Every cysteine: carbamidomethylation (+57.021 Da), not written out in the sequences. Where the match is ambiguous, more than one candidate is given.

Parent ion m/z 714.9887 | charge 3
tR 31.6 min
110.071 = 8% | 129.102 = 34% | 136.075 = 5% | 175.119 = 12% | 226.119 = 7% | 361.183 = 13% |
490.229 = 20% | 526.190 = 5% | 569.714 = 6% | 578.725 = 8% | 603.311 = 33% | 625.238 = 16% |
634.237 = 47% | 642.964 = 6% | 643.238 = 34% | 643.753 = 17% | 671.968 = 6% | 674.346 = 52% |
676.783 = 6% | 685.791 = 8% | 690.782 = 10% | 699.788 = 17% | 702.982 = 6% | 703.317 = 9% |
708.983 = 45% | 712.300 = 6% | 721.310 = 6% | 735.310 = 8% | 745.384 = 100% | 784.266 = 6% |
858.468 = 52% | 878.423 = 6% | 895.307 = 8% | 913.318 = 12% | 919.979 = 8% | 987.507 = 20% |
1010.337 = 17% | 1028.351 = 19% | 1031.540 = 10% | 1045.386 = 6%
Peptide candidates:
1. ESGDHEEEDKEIAALEGER (99%)
Elemental formula: C86H135N25O39
Taxon: Mus musculus
Neutral mass: 2141.944 Da
Residues the ladder does not order: G3-H5, G17-E18
Ion assignments:
175.119  y1
361.183  y3
490.229  y4
603.311  y5
674.346  y6
745.384  y7
858.468  y8
987.507  y9
642.964  y17^3
671.968  y18^3
526.190  b5
913.318  b8
1028.351  b9
578.725  b10^2
643.238  b11^2
699.788  b12^2
735.310  b13^2
895.307  b8-H2O
1010.337  b9-H2O
569.714  b10-H2O^2
634.237  b11-H2O^2
690.782  b12-H2O^2
708.983  p-H2O^3
110.071  immonium H

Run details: The sample is from Mus musculus. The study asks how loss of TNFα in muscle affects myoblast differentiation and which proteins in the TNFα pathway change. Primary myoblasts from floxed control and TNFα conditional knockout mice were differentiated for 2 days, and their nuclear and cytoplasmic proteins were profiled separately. Experimental condition: material: primary myoblasts; genotype: floxed control (Tnf flox); time: 2 days differentiation; extract: cytoplasmic protein fraction. The proteins were cleaved with trypsin. Tandem mass spectra were obtained on Orbitrap Exploris 480 by means of HCD fragmentation.